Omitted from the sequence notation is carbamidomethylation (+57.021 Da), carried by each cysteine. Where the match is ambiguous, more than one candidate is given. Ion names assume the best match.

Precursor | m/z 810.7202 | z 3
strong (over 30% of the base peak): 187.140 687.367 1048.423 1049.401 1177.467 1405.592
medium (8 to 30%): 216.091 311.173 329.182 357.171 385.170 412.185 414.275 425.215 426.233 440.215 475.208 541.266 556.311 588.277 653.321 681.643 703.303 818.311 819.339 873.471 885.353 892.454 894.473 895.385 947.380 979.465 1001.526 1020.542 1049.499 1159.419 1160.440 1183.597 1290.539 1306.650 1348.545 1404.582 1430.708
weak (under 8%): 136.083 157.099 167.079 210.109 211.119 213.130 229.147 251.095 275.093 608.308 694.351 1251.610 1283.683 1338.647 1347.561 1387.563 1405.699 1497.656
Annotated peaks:
687.367  y6
873.471  y8 +SV
1001.526  y9 +Q
1251.610  y11 +SY
1338.647  y12 +S
329.182  b3 +SQL
556.311  b5 +QV
311.173  b3-H2O
440.215  b4-NH3
Matches:
* SQLQVSSSM[+15.9949]QSSYQSVPSLQDK (prob. 0.90)
Mods: oxidation on M9
Chemical formula: C100H164N28O40S
Calculated monoisotopic mass: 2429.1380 Da
Share of listed intensity explained: 19%
Observed mass: 2429.139 Da
Stretches of unproven order: S1-L3, Q4-V5, S6-Q10, S12-Y13, S15-V16, P17-K22

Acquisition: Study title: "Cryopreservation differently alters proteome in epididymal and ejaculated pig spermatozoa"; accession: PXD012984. The sample material stems from Sus scrofa domesticus. Conditions of this sample: material: spermatozoa. The proteins were cleaved with trypsin. Run on TripleTOF 5600.